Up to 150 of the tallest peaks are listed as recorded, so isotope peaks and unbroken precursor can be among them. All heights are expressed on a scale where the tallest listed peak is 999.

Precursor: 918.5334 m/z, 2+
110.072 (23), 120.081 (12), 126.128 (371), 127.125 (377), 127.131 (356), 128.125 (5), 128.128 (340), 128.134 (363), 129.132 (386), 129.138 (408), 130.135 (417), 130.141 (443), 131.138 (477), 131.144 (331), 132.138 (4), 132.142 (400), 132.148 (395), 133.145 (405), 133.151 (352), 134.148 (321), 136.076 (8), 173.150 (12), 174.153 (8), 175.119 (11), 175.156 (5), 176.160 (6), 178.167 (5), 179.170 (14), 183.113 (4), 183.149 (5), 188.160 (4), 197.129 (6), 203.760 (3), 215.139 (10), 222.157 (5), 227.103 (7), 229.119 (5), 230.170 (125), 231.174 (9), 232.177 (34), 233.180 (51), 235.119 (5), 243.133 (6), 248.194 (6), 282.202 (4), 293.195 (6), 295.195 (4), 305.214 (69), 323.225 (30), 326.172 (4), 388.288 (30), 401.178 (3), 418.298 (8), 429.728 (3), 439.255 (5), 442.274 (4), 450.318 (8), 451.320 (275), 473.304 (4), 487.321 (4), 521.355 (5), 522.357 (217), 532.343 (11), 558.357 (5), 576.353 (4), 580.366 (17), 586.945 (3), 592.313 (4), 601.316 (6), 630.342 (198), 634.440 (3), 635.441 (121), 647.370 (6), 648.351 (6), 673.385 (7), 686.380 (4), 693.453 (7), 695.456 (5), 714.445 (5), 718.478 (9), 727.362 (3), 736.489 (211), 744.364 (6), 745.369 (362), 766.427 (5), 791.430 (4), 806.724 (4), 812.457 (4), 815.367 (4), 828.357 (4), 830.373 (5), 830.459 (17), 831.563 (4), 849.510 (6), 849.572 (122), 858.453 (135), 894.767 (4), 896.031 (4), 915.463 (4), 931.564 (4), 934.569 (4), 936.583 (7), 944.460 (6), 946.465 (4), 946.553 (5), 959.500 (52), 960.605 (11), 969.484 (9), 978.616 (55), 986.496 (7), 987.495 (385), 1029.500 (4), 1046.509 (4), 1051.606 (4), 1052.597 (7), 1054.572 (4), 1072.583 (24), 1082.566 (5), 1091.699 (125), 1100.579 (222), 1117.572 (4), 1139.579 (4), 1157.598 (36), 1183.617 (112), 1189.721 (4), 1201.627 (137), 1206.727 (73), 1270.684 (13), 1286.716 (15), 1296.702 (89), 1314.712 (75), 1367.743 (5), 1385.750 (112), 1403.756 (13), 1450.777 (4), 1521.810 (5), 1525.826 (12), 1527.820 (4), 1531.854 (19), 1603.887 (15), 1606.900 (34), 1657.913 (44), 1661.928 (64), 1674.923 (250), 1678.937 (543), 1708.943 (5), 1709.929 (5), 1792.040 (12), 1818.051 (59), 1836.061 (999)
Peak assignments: reporter ion 126.128 | reporter ion 127.125 | reporter ion 127.131 | reporter ion 128.125 | reporter ion 128.128 | reporter ion 128.134 | reporter ion 129.132 | reporter ion 129.138 | reporter ion 130.135 | reporter ion 130.141 | reporter ion 131.138 | reporter ion 131.144 | reporter ion 132.138 | reporter ion 132.142 | reporter ion 132.148 | reporter ion 133.145 | reporter ion 133.151 | reporter ion 134.148 | int IT-H2O 197.129 | int IT 215.139 | int DL 229.119 | int LE 243.133 | cleaved tag 305.214 | y(1)+ 451.320 | y(2)+ 522.357 | b(3)+ 630.342 | y(3)+ 635.441 | y(4)-H2O+ 718.478 | b(4)-H2O+ 727.362 | y(4)+ 736.489 | b(4)+ 745.369 | a(5)+ 830.459 | y(5)-H2O+ 831.563 | y(5)+ 849.572 | b(5)+ 858.453 | a(6)+ 959.500 | y(6)-H2O+ 960.605 | b(6)-H2O+ 969.484 | y(6)+ 978.616 | b(6)+ 987.495 | a(7)+ 1072.583 | b(7)-H2O+ 1082.566 | y(7)+ 1091.699 | b(7)+ 1100.579 | b(8)-H2O+ 1183.617 | b(8)+ 1201.627 | y(8)+ 1206.727 | y(9)-NH3+ 1286.716 | b(9)-H2O+ 1296.702 | b(9)+ 1314.712 | b(10)-H2O+ 1367.743 | b(10)+ 1385.750 | precursor+ 1836.061
Peptide: (+304.21)-DID(-18.01)DLEITLAK(+304.21) (toss-up, 55%); or (+304.21)-D(-18.01)IDDLEITLAK(+304.21) (long shot, 15%); or (+304.21)-D(-18.01)IDDLELTLAK(+304.21) (long shot, 15%)
Precursor neutral mass: 1835.052 Da

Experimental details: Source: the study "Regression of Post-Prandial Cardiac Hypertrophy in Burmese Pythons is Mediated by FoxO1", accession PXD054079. The sample is from Python bivittatus. Sample details: material: heart ventricle tissue; mixed: pooled feeding timepoints (TMT multiplex). The protease used was trypsin. The instrument in this experiment was Q Exactive HF-X. Peaks come from MaxQuant's processed lists, in which most multiply charged fragments are given as 1+.